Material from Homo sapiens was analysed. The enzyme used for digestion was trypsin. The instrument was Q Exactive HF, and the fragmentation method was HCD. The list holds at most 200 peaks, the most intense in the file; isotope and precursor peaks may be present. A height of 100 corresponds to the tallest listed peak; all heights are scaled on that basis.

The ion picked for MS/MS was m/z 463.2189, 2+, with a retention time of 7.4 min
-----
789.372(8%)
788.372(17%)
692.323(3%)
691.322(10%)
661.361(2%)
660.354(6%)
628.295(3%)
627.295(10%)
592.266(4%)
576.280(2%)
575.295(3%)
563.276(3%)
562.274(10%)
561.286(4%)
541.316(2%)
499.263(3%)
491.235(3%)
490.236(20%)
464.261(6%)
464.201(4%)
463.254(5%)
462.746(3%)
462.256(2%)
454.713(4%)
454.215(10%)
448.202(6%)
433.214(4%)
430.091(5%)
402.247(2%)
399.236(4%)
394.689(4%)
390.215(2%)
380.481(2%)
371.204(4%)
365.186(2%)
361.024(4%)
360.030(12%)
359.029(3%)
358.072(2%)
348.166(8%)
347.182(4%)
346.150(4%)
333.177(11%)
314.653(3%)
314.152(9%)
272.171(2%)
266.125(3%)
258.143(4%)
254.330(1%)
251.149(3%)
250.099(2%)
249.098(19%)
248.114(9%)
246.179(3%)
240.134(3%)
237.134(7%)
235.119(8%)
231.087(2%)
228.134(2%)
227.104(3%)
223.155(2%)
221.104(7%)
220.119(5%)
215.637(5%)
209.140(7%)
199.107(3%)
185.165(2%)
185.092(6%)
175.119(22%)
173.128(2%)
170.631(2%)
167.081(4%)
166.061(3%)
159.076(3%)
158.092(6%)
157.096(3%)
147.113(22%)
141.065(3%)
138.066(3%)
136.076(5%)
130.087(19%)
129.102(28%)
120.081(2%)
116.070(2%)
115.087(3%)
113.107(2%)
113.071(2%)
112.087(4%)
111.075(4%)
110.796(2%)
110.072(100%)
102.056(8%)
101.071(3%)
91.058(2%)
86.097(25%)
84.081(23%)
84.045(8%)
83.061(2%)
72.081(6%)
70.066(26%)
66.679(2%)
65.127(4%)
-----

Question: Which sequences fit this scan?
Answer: HPEC(cam)NLR (0.99)

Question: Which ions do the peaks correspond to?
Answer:
70.066	P immonium
84.045	E-H2O immonium
86.097	L/I immonium
102.056	E immonium
110.072	H immonium
111.075	H immonium isotope
112.087	R-NH3 immonium
158.092	y1-NH3
175.119	y1
235.119	b2
346.150	b3-H2O
394.689	y6++
402.247	y3
454.215	precursor-H2O++
454.713	precursor-H2O++ isotope
562.274	y4
563.276	y4 isotope
691.322	y5
692.323	y5 isotope
788.372	y6
789.372	y6 isotope

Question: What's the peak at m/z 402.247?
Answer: That peak, m/z 402.247, is y3: the last 3 residues (NLR), charge 1+.

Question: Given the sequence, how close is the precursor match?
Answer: Theoretical m/z 463.2191; mass error -0.4 ppm.